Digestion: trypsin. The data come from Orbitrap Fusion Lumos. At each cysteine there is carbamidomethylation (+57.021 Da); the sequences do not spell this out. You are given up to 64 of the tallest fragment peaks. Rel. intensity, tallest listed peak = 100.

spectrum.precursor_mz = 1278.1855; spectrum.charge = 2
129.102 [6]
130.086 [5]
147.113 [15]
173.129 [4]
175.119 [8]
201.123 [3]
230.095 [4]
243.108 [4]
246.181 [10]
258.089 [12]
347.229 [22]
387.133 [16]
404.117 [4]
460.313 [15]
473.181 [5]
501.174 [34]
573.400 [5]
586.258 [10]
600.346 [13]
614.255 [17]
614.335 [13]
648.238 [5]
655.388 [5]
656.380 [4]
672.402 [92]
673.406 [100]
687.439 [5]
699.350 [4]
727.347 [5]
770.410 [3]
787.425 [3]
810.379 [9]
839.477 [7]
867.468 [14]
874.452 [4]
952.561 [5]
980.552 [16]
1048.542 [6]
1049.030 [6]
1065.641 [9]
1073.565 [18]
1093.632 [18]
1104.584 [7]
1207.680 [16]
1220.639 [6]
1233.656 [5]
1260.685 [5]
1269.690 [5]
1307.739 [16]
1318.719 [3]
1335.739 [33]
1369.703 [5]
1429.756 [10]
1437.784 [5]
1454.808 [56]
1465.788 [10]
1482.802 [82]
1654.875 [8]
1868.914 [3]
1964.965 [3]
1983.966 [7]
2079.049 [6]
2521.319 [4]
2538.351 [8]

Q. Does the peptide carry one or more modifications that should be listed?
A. None to report.

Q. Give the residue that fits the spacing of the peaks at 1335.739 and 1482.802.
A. The spacing comes out at 147.063. That corresponds to phenylalanine (F), residue mass 147.068.

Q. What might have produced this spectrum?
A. LSQERPGVLLNQFPCENLLTVK
Probability: 0.99

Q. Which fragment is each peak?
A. [(147.113, "y1 +K"), (246.181, "y2 +V"), (347.229, "y3 +T"), (460.313, "y4 +L"), (573.400, "y5 +L"), (687.439, "y6 +N"), (1073.565, "y9 +PCE"), (1220.639, "y10 +F"), (201.123, "b2 +LS"), (867.468, "b8"), (980.552, "b9 +L"), (1093.632, "b10 +L"), (1207.680, "b11 +N"), (1335.739, "b12 +Q"), (1482.802, "b13 +F"), (1048.542, "b18^2+"), (129.102, "y1-H2O"), (130.086, "y1-NH3"), (1318.719, "b12-NH3"), (1465.788, "b13-NH3"), (1964.965, "b17-H2O"), (2079.049, "b18-NH3"), (173.129, "a2"), (839.477, "a8"), (952.561, "a9"), (1065.641, "a10"), (1307.739, "a12"), (1454.808, "a13"), (387.133, "int. PCE"), (501.174, "int. PCEN"), (727.347, "int. PCENLL")]

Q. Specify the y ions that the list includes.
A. y1, y2, y3, y4, y5, y6, y9 and y10.

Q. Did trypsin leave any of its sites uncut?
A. The peptide contains none.

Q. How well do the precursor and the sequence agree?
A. The calculated m/z equals 1278.1861; accordingly, the error equals -0.5 ppm.